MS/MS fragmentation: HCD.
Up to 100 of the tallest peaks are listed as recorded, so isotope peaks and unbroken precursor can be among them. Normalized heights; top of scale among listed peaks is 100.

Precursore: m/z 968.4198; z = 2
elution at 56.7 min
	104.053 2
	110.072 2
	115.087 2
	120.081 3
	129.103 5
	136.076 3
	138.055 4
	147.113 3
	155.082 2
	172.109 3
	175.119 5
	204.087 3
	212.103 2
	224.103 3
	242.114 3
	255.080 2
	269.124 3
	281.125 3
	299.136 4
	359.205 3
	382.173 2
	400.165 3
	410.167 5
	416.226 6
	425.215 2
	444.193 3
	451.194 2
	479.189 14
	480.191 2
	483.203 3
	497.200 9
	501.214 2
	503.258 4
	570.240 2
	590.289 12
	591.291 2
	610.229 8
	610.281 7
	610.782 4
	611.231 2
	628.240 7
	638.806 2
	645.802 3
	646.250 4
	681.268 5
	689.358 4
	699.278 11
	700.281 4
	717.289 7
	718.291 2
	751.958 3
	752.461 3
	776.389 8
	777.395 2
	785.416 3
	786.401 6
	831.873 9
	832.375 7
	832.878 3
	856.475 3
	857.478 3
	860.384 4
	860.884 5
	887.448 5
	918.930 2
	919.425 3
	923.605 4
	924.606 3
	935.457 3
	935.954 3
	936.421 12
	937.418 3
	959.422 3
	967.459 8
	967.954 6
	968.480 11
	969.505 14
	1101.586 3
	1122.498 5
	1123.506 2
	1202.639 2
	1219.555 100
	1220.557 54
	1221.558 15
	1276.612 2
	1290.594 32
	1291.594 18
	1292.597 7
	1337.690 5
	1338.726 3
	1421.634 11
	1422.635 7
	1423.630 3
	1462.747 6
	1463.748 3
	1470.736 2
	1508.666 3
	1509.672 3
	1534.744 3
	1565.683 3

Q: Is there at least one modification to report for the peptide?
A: Yes. Modification entry: deamidation on Q1 and carbamidomethylation on C11.

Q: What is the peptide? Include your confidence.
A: Q(+0.98)SGPGSMAPWC(+57.02)SVSSGPSR - 99%

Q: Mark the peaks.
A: immonium M 104.05, internal-GP 155.08, y1 175.12, internal-GPG 212.10, internal-SGP-H2O 224.10, internal-SGP 242.11, internal-SGPG 299.14, y3 359.21, b5-H2O 410.17, y4 416.23, internal-PGSMA 444.19, b6-H2O 497.20, y5 503.26, y6 590.29, y6 isotope 591.29, y11++ 610.28, y11++ isotope 610.78, b7-H2O 628.24, y12++ 645.80, b7 646.25, y7 689.36, b8-H2O 699.28, b8-H2O isotope 700.28, b8 717.29, b8 isotope 718.29, y8 776.39, y8 isotope 777.40, y16++ 831.87, y16++ isotope 832.38, y16++ 2nd isotope 832.88, y17++ 860.38, y17++ isotope 860.88, y9 936.42, y9 isotope 937.42, precursor-H2O++ 959.42, y10 1122.50, y10 isotope 1123.51, y11 1219.56, y11 isotope 1220.56, y11 2nd isotope 1221.56, y12 1290.59, y12 isotope 1291.59, y12 2nd isotope 1292.60, y13 1421.63, y13 isotope 1422.64, y13 2nd isotope 1423.63, y14 1508.67, y14 isotope 1509.67, y15 1565.68

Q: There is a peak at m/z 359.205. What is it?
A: m/z 359.205 is labelled y3, which refers to the last 3 residues (PSR), charge 1+.